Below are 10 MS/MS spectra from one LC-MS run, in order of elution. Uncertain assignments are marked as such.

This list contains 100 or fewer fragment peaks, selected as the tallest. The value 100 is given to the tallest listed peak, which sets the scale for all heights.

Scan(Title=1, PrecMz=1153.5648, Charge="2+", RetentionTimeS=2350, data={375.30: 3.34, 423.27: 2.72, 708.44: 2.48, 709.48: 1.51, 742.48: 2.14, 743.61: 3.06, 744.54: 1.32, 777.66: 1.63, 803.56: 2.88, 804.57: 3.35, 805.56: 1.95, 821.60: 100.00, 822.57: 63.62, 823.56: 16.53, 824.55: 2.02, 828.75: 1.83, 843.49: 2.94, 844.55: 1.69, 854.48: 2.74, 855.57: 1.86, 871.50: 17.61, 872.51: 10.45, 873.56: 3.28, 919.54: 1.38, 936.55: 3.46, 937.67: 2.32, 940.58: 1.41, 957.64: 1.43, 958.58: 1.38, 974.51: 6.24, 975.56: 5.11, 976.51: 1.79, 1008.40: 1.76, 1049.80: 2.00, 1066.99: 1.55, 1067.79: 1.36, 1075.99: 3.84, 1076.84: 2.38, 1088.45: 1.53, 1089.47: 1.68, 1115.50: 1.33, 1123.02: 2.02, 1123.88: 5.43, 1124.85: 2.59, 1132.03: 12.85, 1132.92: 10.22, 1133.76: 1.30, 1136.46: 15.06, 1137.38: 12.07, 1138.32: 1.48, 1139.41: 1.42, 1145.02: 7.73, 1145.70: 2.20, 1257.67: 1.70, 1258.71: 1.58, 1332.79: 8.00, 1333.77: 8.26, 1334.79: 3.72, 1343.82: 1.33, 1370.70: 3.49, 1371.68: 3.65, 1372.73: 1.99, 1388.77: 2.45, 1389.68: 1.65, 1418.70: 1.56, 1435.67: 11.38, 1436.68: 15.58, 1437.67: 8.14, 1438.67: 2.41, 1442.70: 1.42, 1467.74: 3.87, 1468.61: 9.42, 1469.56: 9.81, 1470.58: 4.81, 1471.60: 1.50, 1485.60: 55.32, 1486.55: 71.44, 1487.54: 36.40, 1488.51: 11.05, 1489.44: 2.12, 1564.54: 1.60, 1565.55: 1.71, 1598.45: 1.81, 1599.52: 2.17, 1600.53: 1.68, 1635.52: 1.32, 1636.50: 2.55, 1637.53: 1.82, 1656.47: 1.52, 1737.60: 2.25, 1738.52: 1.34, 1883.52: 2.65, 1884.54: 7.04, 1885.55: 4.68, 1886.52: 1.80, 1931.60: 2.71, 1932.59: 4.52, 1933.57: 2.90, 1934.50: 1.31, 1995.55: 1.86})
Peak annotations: 375.30 = y3; 423.27 = b3; 708.44 = y6; 742.48 = b6; 803.56 = y7-H2O; 804.57 = y7-NH3; 805.56 = y7-NH3 isotope; 821.60 = y7; 822.57 = y7 isotope; 843.49 = a7; 854.48 = b7-NH3; 855.57 = b7-NH3 isotope; 871.50 = b7; 872.51 = b7 isotope; 936.55 = y8; 937.67 = y8 isotope; 974.51 = b8; 1049.80 = y9; 1257.67 = b11; 1258.71 = b11 isotope; 1332.79 = y12; 1333.77 = y12 isotope; 1370.70 = b12; 1371.68 = b12 isotope; 1435.67 = y13; 1467.74 = b13-H2O; 1468.61 = b13-NH3; 1469.56 = b13-NH3 isotope; 1485.60 = b13
Putative IDs:
#1 RHEFTAECPSVLDLGFETVR - very high

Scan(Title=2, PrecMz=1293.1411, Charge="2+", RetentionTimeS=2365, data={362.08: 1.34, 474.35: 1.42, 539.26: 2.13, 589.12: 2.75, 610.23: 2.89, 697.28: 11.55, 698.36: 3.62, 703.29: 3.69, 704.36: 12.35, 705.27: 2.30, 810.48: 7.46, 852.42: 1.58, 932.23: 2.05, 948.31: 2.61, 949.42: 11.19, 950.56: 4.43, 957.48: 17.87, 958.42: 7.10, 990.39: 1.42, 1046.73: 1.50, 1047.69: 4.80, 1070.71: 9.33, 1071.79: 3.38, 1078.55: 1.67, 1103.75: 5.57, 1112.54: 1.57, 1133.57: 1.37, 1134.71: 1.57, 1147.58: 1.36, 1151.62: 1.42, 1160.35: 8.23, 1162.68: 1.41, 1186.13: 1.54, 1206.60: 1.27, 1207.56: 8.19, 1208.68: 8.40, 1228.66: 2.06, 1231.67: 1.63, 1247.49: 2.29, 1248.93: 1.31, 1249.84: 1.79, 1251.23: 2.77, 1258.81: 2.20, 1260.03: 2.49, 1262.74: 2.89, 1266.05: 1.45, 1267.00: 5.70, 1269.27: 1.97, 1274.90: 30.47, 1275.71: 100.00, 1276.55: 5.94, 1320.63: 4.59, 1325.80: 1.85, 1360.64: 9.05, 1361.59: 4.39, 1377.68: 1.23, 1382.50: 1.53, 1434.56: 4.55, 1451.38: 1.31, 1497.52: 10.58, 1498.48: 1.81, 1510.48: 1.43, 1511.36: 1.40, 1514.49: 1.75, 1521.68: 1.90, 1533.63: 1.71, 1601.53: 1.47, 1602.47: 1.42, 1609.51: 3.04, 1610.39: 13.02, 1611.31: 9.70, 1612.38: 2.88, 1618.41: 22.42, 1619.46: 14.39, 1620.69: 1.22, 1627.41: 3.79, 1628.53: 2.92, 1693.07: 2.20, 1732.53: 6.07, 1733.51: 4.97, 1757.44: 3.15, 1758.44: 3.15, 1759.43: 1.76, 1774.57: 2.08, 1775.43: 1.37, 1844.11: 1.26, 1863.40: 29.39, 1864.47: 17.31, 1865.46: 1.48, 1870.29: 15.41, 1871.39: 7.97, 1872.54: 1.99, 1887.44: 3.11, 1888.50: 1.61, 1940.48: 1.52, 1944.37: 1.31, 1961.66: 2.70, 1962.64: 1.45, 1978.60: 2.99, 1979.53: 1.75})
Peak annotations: 539.26 = y4; 589.12 = b5-NH3; 610.23 = y5; 697.28 = y6; 698.36 = y6 isotope; 703.29 = b6-H2O; 704.36 = b6-NH3; 705.27 = b6-NH3 isotope; 810.48 = y7; 948.31 = b8-H2O; 949.42 = b8-NH3; 950.56 = b8-NH3 isotope; 957.48 = y8; 958.42 = y8 isotope; 1070.71 = y9; 1071.79 = y9 isotope; 1103.75 = y19^2+; 1160.35 = y20^2+; 1207.56 = y10; 1228.66 = y21^2+; 1247.49 = b11-NH3; 1320.63 = y11; 1360.64 = b12-NH3; 1361.59 = b12-NH3 isotope; 1434.56 = y12; 1497.52 = b13-NH3; 1498.48 = b13-NH3 isotope
Putative IDs:
#1 QHILNDMNPSNLHLFISAYNSR as its M+1 isotope - high

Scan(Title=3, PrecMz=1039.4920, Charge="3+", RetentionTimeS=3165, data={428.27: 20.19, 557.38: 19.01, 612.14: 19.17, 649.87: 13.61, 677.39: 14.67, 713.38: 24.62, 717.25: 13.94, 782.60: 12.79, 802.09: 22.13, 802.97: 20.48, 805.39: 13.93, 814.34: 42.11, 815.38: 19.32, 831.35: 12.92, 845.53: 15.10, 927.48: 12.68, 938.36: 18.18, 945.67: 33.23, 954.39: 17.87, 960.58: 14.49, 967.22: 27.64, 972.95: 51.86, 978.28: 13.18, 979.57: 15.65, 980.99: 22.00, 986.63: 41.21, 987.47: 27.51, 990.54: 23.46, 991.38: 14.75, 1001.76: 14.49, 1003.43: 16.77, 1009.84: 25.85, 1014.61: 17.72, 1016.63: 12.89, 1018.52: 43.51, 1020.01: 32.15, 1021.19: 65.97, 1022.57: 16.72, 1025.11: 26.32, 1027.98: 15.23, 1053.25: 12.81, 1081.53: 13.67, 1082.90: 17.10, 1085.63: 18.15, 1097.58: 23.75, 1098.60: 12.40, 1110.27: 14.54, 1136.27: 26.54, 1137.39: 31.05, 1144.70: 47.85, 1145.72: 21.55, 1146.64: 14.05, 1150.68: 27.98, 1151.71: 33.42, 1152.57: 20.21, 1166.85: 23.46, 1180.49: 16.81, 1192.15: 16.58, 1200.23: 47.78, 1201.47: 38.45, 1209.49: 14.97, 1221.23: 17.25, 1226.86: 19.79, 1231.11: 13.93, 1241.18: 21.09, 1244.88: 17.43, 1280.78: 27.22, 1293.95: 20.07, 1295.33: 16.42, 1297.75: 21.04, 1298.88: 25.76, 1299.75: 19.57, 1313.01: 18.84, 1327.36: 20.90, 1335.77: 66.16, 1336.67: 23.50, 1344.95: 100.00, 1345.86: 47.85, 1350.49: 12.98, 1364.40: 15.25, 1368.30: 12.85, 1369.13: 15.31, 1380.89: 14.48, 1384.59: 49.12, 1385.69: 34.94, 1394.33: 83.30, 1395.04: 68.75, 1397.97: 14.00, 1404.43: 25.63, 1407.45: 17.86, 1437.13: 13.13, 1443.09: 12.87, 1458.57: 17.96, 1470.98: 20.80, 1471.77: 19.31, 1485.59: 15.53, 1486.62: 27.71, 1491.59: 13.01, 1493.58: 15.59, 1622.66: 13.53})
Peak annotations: 428.27 = b4; 557.38 = b5; 677.39 = y5; 717.25 = b6; 805.39 = y6; 814.34 = b21^3+; 845.53 = b8; 972.95 = y24^3+; 1144.70 = b10; 1145.72 = b10 isotope; 1151.71 = y9; 1152.57 = y9 isotope; 1280.78 = y21^2+; 1344.95 = y22^2+; 1395.04 = y23^2+; 1407.45 = b24^2+; 1486.62 = y12
Putative IDs:
#1 SLKVEC[Carbamidomethyl]GAWIGYEHTSFC[Carbamidomethyl]GQ[Deamidated]QFILER - moderate
#2 SLKVEC[Carbamidomethyl]GAWIGYEHTSFC[Carbamidomethyl]GQQ[Deamidated]FILER - very low
These differ only in where the modification sits.

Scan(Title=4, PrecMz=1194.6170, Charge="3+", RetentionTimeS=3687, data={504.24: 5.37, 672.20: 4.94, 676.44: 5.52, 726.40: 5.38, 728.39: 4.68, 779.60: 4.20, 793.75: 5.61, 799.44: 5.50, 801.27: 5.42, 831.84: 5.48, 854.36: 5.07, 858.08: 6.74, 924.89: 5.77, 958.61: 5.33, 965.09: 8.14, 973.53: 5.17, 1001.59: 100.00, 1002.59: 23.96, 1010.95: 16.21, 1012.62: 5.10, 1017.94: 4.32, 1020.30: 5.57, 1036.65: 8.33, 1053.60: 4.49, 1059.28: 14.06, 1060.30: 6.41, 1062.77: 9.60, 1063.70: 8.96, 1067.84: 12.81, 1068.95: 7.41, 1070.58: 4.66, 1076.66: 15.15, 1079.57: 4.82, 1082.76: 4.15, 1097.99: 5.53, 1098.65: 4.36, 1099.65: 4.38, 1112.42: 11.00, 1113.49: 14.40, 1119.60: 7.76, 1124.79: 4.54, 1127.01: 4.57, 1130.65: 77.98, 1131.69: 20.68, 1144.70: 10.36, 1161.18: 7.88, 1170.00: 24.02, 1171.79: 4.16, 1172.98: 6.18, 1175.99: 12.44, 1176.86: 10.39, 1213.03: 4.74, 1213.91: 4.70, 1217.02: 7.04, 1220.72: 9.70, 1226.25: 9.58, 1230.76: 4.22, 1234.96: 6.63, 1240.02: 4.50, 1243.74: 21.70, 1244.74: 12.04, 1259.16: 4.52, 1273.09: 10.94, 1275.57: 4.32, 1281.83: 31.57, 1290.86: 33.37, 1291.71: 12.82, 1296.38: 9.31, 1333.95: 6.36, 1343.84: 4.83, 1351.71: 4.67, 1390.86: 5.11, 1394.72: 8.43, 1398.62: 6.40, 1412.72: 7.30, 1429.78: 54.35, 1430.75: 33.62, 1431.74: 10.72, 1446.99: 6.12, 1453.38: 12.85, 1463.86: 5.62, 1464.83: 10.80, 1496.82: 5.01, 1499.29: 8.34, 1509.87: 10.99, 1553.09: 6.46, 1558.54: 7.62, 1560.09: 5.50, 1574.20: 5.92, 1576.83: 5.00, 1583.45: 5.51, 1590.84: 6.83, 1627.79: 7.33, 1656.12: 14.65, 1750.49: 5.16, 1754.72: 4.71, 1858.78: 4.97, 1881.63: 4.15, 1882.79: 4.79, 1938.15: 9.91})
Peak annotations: 676.44 = y6; 1001.59 = y9; 1002.59 = y9 isotope; 1010.95 = b19-H2O^2+; 1020.30 = b19^2+; 1059.28 = y18-H2O^2+; 1067.84 = b20-H2O^2+ or y18^2+; 1076.66 = b20^2+; 1124.79 = y19^2+; 1130.65 = y10; 1170.00 = b21^2+; 1220.72 = b12; 1226.25 = b22^2+; 1243.74 = y11; 1244.74 = y11 isotope; 1281.83 = b23-H2O^2+; 1290.86 = b23^2+; 1333.95 = b13; 1394.72 = b25-H2O^2+ or y25-H2O^2+; 1412.72 = y12-NH3; 1429.78 = y12; 1430.75 = y12 isotope; 1446.99 = b14; 1453.38 = b26^2+; 1509.87 = b27^2+; 1583.45 = b28^2+; 1627.79 = y29^2+; 1938.15 = b18
Putative IDs:
#1 NLVTLPHTTATAILC[Carbamidomethyl]SDETIWLEPEVLFSGPR as its M+1 isotope - high

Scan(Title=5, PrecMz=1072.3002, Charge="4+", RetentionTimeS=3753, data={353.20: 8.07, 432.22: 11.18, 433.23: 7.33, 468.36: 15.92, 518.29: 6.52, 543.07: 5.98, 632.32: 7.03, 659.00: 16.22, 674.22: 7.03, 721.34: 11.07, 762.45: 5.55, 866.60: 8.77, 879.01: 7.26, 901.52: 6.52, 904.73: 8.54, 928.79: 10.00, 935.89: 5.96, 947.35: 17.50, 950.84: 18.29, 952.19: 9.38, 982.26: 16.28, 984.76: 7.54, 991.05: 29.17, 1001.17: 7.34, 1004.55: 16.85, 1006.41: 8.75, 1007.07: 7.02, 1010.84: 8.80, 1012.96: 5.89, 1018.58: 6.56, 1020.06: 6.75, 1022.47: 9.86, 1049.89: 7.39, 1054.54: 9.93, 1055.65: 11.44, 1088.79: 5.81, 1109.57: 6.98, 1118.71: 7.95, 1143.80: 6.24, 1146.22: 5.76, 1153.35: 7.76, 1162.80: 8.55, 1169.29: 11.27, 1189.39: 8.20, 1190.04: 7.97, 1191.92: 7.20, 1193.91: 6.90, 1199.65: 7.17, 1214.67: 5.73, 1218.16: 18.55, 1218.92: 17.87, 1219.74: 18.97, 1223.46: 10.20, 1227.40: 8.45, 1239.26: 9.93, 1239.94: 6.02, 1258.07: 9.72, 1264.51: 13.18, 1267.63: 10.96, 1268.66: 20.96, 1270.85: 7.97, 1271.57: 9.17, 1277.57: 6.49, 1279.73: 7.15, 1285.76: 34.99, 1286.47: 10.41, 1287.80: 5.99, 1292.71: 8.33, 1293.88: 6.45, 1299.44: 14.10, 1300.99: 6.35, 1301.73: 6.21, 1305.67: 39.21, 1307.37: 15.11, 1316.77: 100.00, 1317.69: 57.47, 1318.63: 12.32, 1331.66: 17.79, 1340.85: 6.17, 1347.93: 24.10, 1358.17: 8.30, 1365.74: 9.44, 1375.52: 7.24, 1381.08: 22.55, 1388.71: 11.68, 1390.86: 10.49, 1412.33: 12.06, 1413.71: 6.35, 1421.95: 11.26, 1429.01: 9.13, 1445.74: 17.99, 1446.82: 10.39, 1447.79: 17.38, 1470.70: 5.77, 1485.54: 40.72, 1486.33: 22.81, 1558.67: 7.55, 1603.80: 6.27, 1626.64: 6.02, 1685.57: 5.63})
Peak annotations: 432.22 = y3; 632.32 = y5; 659.00 = y11^2+; 1162.80 = y9; 1199.65 = b22^2+; 1219.74 = y10; 1264.51 = b23^2+; 1270.85 = b12; 1285.76 = b35^3+; 1316.77 = y11; 1317.69 = y11 isotope; 1365.74 = b13-H2O; 1445.74 = y12; 1446.82 = y12 isotope; 1485.54 = b27^2+
Putative IDs:
#1 QSLKELSLAGNELKDEGAQLLC[Carbamidomethyl]ESLLEPGC[Carbamidomethyl]QLESLWVK as its M+1 isotope - high

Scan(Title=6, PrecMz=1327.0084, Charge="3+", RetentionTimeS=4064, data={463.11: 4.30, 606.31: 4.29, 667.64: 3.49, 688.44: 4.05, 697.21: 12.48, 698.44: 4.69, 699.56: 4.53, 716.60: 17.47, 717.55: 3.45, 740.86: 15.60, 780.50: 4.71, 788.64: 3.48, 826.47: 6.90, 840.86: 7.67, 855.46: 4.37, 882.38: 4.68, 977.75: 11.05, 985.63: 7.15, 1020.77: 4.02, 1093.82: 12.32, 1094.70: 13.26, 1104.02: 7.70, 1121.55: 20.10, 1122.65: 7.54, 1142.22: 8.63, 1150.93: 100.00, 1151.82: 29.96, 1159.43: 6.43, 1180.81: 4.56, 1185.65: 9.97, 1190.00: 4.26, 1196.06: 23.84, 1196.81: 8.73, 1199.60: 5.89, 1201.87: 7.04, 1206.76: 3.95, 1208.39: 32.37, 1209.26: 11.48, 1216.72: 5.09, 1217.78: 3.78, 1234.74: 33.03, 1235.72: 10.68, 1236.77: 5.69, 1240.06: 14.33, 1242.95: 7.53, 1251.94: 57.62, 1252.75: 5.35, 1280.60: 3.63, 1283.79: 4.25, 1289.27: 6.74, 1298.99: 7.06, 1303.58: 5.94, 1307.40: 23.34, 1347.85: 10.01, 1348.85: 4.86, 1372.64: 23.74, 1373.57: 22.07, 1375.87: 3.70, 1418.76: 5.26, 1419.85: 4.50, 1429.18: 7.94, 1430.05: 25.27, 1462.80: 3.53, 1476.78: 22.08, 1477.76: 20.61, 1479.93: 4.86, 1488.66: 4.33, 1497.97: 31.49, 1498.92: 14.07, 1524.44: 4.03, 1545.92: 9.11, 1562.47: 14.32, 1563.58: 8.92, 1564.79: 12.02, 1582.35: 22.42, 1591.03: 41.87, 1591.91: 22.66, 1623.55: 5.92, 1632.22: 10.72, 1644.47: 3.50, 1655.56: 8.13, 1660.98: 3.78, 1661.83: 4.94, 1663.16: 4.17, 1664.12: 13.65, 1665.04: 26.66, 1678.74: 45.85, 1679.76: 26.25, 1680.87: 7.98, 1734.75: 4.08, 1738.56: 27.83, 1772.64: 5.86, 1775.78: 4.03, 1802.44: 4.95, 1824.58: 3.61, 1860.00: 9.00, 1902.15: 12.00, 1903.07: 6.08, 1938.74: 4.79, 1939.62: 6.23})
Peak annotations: no assignments
Putative IDs: unassigned

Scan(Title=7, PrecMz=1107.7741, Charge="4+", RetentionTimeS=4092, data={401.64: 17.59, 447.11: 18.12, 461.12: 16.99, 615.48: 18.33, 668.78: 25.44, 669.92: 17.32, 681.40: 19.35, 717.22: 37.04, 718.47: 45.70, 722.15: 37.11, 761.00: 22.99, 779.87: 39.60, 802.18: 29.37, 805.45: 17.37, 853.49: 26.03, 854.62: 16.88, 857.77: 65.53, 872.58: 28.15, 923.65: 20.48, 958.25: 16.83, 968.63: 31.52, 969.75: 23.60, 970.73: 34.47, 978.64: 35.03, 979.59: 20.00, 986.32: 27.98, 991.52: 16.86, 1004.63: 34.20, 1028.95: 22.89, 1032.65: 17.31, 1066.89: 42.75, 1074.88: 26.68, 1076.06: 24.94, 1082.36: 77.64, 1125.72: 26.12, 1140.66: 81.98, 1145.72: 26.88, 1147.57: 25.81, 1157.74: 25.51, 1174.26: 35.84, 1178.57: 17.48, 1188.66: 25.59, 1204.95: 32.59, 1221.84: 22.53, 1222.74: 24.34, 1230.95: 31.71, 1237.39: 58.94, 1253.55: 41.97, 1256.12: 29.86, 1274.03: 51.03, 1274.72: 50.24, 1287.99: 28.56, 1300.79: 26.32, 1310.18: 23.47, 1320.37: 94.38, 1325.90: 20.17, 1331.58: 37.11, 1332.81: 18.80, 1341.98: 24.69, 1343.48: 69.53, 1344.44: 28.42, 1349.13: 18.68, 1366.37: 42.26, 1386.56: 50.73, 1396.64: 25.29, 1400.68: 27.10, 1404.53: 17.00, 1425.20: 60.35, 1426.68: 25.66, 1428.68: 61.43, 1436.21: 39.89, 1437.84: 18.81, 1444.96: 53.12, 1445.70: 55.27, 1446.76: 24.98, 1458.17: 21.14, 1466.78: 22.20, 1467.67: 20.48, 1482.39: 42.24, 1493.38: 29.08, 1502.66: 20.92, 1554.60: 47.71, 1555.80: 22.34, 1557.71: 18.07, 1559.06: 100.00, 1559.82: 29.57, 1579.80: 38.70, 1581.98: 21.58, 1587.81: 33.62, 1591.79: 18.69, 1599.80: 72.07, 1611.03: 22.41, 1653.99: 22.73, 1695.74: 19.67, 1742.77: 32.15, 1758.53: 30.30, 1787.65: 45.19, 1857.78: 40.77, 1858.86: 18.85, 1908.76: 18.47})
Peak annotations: 717.22 = y6; 761.00 = y19^3+; 857.77 = y21^3+ or b21^3+; 968.63 = y8; 969.75 = y8 isotope; 978.64 = b9; 979.59 = b9 isotope; 1140.66 = y19^2+; 1221.84 = y20^2+; 1331.58 = y11; 1343.48 = y22^2+ or b22^2+; 1386.56 = y34^3+; 1400.68 = b23^2+; 1425.20 = y23^2+; 1426.68 = y12-H2O; 1436.21 = b24^2+; 1444.96 = y12; 1466.78 = b13; 1467.67 = b13 isotope; 1557.71 = y13; 1579.80 = b14; 1599.80 = b27^2+; 1742.77 = b15; 1787.65 = b30^2+; 1857.78 = b16
Putative IDs:
#1 AAEQAHLWAELVFLYDKYEEYDN[Deamidated]AIITMMNHPTDAWK - high

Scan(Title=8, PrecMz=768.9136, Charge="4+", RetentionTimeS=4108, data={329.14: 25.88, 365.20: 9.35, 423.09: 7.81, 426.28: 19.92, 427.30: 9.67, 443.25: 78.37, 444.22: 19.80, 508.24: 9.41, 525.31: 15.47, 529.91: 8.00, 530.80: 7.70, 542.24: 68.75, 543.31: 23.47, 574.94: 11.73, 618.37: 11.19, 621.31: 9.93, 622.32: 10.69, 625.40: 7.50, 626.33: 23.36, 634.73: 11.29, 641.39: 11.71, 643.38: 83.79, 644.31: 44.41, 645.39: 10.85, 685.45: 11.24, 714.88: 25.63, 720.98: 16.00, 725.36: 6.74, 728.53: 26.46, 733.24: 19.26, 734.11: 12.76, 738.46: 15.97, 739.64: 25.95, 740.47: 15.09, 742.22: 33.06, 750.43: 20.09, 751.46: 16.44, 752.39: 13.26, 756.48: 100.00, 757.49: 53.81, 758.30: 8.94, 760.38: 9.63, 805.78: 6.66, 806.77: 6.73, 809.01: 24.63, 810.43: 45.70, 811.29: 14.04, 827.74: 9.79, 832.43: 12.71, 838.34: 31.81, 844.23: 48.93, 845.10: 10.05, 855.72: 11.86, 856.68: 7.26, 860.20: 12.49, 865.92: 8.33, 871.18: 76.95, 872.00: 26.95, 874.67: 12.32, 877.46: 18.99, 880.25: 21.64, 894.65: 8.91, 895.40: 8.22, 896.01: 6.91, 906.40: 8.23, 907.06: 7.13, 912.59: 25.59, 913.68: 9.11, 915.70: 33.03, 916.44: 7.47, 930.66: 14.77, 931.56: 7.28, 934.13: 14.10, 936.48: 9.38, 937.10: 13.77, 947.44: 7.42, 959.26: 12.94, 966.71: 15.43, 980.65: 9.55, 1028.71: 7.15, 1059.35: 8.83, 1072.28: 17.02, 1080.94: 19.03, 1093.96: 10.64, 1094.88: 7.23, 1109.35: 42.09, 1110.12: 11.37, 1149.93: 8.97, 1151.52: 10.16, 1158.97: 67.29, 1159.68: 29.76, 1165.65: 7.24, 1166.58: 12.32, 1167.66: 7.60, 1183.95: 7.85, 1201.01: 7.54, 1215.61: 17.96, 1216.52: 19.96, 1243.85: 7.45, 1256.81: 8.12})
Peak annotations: 329.14 = y3; 365.20 = b6^2+; 423.09 = b7^2+; 443.25 = y4; 444.22 = y4 isotope; 525.31 = y5-NH3; 529.91 = b9^2+; 542.24 = y5; 625.40 = y6-H2O; 641.39 = b5-NH3; 643.38 = y6; 644.31 = y6 isotope; 685.45 = b12^2+; 738.46 = y7-H2O; 742.22 = b13^2+; 756.48 = y7; 757.49 = y7 isotope; 810.43 = b23^3+; 844.23 = b24^3+ or b7; 912.59 = y9; 913.68 = y9 isotope; 959.26 = y19^2+; 1109.35 = b21^2+; 1158.97 = b22^2+
Putative IDs:
#1 KYRIPADVDPLTITSSLSSDGVLTVNGPR as its M+1 isotope - very low
#2 KYR[Deamidated]IPADVDPLTITSSLSSDGVLTVNGPR - very low
#3 KYRIPADVDPLTITSSLSSDGVLTVN[Deamidated]GPR - very low

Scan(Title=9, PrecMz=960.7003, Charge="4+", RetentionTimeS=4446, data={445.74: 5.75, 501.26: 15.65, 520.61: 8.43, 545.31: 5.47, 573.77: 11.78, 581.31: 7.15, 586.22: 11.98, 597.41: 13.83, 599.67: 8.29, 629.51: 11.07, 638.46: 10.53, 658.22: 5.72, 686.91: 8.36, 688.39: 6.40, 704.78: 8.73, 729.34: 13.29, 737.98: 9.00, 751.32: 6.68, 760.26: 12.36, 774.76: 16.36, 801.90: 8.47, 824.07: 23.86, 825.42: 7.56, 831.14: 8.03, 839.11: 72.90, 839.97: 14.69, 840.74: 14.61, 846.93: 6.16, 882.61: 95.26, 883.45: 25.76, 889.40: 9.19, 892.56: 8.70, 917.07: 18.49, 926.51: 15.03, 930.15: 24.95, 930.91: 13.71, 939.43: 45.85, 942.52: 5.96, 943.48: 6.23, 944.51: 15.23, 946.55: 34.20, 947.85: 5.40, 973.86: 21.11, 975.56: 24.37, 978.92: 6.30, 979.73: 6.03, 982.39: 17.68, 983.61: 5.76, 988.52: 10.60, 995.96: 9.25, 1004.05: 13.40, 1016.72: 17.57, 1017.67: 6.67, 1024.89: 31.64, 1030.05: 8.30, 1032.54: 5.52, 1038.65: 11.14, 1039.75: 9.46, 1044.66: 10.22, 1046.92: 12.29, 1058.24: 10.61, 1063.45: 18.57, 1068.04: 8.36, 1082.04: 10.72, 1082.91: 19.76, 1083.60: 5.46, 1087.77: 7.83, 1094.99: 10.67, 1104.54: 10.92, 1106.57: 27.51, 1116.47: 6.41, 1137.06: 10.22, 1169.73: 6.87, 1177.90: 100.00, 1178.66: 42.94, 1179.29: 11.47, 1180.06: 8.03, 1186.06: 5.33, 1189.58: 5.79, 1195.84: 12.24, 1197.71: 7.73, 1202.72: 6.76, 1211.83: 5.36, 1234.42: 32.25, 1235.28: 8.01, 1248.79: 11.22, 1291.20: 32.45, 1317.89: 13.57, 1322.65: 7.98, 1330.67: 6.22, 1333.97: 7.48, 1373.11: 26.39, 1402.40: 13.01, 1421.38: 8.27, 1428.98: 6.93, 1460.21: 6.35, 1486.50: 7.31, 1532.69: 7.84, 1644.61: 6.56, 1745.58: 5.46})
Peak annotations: 501.26 = y8^2+; 597.41 = b4; 686.91 = b11^2+; 729.34 = y12^2+; 939.43 = y16^2+; 946.55 = b15^2+; 982.39 = b16^2+; 988.52 = b7; 1024.89 = y18^2+; 1038.65 = b17^2+; 1082.04 = b18^2+ or y28^3+; 1104.54 = y19^2+; 1177.90 = y20^2+; 1234.42 = y21^2+; 1291.20 = y22^2+
Putative IDs:
#1 WIHC[Carbamidomethyl]FEDVTAIIFC[Carbamidomethyl]VALSGYDQ[Deamidated]VLHEDETTNR - low
#2 WIHC[Carbamidomethyl]FEDVTAIIFC[Carbamidomethyl]VALSGYDQVLHEDETTN[Deamidated]R - very low
These differ only in where the modification sits.

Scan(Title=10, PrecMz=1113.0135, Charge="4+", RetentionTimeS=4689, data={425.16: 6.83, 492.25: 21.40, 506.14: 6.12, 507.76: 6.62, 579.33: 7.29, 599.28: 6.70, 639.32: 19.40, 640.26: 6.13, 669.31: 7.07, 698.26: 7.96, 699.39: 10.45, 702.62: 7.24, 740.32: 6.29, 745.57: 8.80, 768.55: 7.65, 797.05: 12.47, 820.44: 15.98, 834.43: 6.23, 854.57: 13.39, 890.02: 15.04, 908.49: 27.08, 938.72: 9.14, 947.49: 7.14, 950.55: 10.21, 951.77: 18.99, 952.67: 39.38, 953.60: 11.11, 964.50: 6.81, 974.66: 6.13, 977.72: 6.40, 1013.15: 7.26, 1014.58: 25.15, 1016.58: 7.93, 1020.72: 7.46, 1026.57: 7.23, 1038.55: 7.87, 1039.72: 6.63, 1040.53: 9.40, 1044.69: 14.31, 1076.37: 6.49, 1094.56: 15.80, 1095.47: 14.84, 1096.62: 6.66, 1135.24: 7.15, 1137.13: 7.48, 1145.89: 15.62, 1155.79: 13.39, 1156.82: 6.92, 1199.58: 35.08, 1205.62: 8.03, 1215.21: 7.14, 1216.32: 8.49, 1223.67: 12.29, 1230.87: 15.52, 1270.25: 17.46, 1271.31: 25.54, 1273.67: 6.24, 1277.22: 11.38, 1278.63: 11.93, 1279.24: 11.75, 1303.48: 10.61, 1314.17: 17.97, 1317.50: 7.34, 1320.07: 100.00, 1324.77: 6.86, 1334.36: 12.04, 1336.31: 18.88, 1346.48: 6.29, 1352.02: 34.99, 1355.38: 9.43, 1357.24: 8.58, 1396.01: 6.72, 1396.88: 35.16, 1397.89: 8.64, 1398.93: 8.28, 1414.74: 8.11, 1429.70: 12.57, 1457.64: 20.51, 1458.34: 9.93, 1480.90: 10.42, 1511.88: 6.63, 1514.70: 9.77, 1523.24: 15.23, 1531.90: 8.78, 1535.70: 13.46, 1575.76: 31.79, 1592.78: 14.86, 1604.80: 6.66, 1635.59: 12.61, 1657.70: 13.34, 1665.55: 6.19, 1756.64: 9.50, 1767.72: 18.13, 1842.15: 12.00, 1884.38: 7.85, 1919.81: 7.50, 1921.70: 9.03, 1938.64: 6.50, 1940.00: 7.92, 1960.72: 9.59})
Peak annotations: 492.25 = y4; 507.76 = y8^2+; 639.32 = y5; 640.26 = y5 isotope; 745.57 = b7; 768.55 = b14^2+; 797.05 = b15^2+; 854.57 = y7; 890.02 = b16^2+; 908.49 = b8; 1014.58 = y8; 1026.57 = b19^2+; 1135.24 = y20^2+; 1199.58 = y21^2+ or b33^3+; 1205.62 = b11; 1271.31 = b35^3+; 1277.22 = b24-H2O^2+; 1278.63 = y23^2+; 1320.07 = b36^3+; 1336.31 = y24^2+; 1457.64 = y26^2+; 1511.88 = b28^2+; 1514.70 = y13; 1523.24 = y27^2+; 1535.70 = b14; 1575.76 = b30^2+; 1592.78 = b15; 1842.15 = b34^2+
Putative IDs:
#1 KGELSDDYPSLQAMGWDGTEVGSFHVQSGAWVC[Carbamidomethyl]SQFPGYR - high

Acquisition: Organism(s): Rattus norvegicus. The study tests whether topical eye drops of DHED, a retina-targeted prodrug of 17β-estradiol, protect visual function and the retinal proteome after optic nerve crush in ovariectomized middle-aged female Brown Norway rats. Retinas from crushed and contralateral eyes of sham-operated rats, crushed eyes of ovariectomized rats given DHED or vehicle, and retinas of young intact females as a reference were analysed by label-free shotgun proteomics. Experimental condition: strain: Brown Norway; material: retina. The enzyme used for digestion was trypsin. Data were collected on LTQ Orbitrap Velos. MS2 resolution: low (0.5 m/z tolerance).